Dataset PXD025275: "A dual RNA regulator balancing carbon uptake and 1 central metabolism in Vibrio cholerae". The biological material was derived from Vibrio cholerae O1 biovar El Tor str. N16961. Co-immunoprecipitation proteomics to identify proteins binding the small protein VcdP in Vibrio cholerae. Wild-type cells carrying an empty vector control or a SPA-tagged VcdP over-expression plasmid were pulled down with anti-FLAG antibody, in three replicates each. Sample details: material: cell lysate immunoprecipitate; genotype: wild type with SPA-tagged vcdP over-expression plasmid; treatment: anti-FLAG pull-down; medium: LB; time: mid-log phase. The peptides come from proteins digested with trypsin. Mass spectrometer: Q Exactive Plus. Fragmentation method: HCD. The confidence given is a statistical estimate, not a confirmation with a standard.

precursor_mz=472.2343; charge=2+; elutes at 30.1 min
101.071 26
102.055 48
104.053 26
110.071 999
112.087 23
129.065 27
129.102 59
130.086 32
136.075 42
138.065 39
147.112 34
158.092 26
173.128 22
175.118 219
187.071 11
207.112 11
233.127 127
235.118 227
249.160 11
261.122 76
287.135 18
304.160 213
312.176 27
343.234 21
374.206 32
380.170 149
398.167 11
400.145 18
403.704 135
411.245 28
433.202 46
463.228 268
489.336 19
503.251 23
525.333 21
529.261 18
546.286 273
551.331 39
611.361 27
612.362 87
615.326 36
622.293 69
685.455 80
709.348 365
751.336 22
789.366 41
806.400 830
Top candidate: HPYLEER [0.99]
Modifications: none
Formula: C42H62N12O13
Theoretical neutral mass: 942.4559 Da
Precursor mass error: -2.0 ppm
Intensity explained: 86%
Backbone bonds with an ion: 6 of 6
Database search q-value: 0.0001
Organism: Vibrio cholerae
Stretches of unproven order: none
Explained peaks:
ion	m/z
immonium E	102.055
immonium H	110.071
immonium R-NH3	112.087
immonium Y	136.075
y1-NH3	158.092
y1	175.118
int PY-CO	233.127
b2	235.118
int PY	261.122
y2-NH3	287.135
y2	304.160
int PYL	374.206
b3-H2O	380.170
y6++	403.704
y3	433.202
parent-H2O++	463.228
int PYLE	503.251
y4-NH3	529.261
y4	546.286
b5-H2O	622.293
y5	709.348
b6-H2O	751.336
y6-NH3	789.366
y6	806.400